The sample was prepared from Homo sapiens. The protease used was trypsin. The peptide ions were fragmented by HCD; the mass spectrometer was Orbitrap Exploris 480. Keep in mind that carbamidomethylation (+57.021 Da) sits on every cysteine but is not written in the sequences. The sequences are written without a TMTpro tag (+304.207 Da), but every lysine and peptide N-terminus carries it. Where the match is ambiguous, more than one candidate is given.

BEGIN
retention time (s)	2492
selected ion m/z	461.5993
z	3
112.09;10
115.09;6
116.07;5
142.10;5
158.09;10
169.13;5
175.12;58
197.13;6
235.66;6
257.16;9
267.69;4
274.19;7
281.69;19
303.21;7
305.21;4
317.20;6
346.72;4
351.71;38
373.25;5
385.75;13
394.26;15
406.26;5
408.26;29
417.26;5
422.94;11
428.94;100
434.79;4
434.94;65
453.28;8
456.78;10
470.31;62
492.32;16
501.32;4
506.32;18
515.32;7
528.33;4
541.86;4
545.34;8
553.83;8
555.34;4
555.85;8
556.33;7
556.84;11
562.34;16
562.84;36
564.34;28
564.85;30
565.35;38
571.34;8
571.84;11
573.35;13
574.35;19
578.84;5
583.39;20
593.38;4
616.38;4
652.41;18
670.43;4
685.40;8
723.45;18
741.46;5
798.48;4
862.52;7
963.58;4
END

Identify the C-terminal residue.
R (arginine).

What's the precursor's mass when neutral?
The value is 1381.776 Da, the product of (m/z − 1.00728) and 3.

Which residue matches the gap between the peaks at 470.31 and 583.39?
Subtraction gives 113.08, which matches the residue mass of leucine or isoleucine (L/I) (113.08).

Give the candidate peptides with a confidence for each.
TRAS[+79.9663]LPVVR (almost certain, 99%)

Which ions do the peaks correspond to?
parent-H3PO4^3 = 428.94; y4 = 470.31; y1 = 175.12; b4-H3PO4^2 = 351.71; b5-H3PO4^2 = 408.26; y5 = 583.39; b2^2 = 281.69; y6-H3PO4 = 652.41; y7-H3PO4 = 723.45; b7-H3PO4^2 = 506.32; y1-NH3 = 158.09; imm(R-NH3) = 112.09; b6-H3PO4^2 = 456.78; y2-NH3 = 257.16; b2-NH3 = 545.34; b8-H3PO4^2 = 555.85; y4-NH3 = 453.28; y2 = 274.19; b3^2 = 317.20; y4^2 = 235.66; internal PV = 197.13; internal PV-CO = 169.13; y3 = 373.25; b1 = 406.26; b3-NH3 = 616.38; intact tag = 305.21

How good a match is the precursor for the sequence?
The theoretical m/z is 461.5995, which gives an error of -0.5 ppm.

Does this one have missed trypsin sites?
Count: 1. Location: after R2.

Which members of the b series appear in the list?
b1, b2 and b3.